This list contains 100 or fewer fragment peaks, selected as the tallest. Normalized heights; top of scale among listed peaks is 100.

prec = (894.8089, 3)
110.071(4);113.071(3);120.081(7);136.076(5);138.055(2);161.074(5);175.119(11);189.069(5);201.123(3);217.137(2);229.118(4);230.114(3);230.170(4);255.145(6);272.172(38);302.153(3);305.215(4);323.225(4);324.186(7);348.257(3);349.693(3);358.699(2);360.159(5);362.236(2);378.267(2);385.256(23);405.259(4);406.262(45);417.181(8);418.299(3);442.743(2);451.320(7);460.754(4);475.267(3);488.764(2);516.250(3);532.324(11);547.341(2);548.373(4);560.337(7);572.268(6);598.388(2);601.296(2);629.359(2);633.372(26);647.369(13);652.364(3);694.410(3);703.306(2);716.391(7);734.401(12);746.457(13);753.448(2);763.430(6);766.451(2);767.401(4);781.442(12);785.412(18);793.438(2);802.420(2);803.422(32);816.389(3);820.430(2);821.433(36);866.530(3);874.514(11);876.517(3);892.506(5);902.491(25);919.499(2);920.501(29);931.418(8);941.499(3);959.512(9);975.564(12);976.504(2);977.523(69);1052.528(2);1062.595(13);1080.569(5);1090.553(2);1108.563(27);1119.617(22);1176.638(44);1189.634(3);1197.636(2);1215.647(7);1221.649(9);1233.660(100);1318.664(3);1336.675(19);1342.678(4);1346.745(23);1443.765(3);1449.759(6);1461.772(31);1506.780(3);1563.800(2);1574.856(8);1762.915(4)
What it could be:
* (tmtpro)-TPGSSSVGMLDLGGGSTQITFLPR [0.99]
Chemical formula: C110[13C]7H193N29[15N]2O38S
Monoisotopic mass: 2681.4019 Da
Mass error: +1.1 ppm
Bonds covered: 23 of 23
Protein match: Ectonucleoside triphosphate diphosphohydrolase 6 (Entpd6, Q9ER31)
Protein's organism: Rattus norvegicus
Neutral mass: 2681.405 Da
Fragment assignments: 175.119 y1; 272.172 y2; 385.256 y3; 532.324 y4; 633.372 y5; 746.457 y6; 874.514 y7; 975.564 y8; 1062.595 y9; 1119.617 y10; 1176.638 y11; 1233.660 y12; 1346.745 y13; 1461.772 y14; 1574.856 y15; 1762.915 y17; 1090.553 y22++; 406.262 b1; 560.337 b3; 647.369 b4; 734.401 b5; 821.433 b6; 920.501 b7; 977.523 b8; 1108.563 b9; 1221.649 b10; 1336.675 b11; 1449.759 b12; 1506.780 b13; 1563.800 b14; 255.145 y2-NH3; 1215.647 y12-H2O; 1443.765 y14-H2O; 629.359 b4-H2O; 716.391 b5-H2O; 803.422 b6-H2O; 902.491 b7-H2O; 959.512 b8-H2O; 1318.664 b11-H2O; 378.267 a1; 793.438 a6; 892.506 a7; 1080.569 a9; 161.074 int GM-CO; 189.069 int GM; 201.123 int LD-CO; 229.118 int LD; 230.114 int TQ; 302.153 int GML; 360.159 int MLD; 417.181 int GMLD; 120.081 immonium F; 305.215 tag ion

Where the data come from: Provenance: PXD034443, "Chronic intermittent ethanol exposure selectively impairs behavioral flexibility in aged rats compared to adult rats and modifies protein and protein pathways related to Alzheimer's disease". The sample was prepared from Rattus norvegicus. Digestion was done with trypsin. For these measurements the instrument was Q Exactive HF.